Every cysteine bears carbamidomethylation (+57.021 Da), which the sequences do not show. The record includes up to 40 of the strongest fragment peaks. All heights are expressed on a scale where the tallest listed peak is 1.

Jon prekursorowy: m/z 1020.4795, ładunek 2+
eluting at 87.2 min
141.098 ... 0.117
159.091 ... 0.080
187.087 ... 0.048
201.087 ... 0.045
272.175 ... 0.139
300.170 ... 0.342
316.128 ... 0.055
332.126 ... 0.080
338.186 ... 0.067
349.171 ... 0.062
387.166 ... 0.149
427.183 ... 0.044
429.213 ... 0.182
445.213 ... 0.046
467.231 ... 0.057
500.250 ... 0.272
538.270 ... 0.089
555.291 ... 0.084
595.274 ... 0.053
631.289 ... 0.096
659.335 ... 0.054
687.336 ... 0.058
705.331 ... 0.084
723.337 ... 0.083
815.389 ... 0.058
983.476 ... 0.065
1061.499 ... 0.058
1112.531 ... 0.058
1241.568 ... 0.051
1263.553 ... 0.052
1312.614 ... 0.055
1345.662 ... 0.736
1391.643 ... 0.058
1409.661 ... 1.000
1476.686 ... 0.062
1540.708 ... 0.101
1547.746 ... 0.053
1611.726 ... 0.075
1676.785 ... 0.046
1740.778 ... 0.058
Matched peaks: 159.091 = W immonium, 201.087 = int(EA), 272.175 = a2, 300.170 = b2, 316.128 = int(WE), 332.126 = int(EAM), 349.171 = y3, 387.166 = int(WEA), 427.183 = int(PAEE), 429.213 = b3, 500.250 = b4, 595.274 = y5, 631.289 = b5, 659.335 = y6-CH4SO, 687.336 = int(PAEEFI), 705.331 = y12++, 723.337 = y6, 983.476 = y8, 1112.531 = y9, 1241.568 = y10, 1312.614 = y11, 1345.662 = y12-CH4SO, 1391.643 = y12-H2O, 1409.661 = y12, 1540.708 = y13, 1547.746 = y14-CH4SO, 1611.726 = y14, 1676.785 = y15-CH4SO, 1740.778 = y15
Sequence: LWEAMPAEEFIQM(ox)VSDK
Certainty: secure, 99%
Alternatives: none in contention
Formula: C91H138N20O29S2; Calculated monoisotopic mass: 2038.9380 Da; Cleavages seen: 11 of 16; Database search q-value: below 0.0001; Precursor neutral mass: 2038.944 Da; Residues whose order the peaks leave open: L1-W2, F10-I11, M13-V14, S15-K17

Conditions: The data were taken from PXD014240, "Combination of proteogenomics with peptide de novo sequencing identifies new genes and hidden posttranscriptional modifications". Taxonomy: Sordaria macrospora. Recorded for this sample: strain: R19027 (wild type); genotype: wild type; genome: PRJNA391581; material: mycelium; time: 7 days; medium: BMM liquid medium; method: trypsin digestion, pH 8. Protein cleavage by trypsin.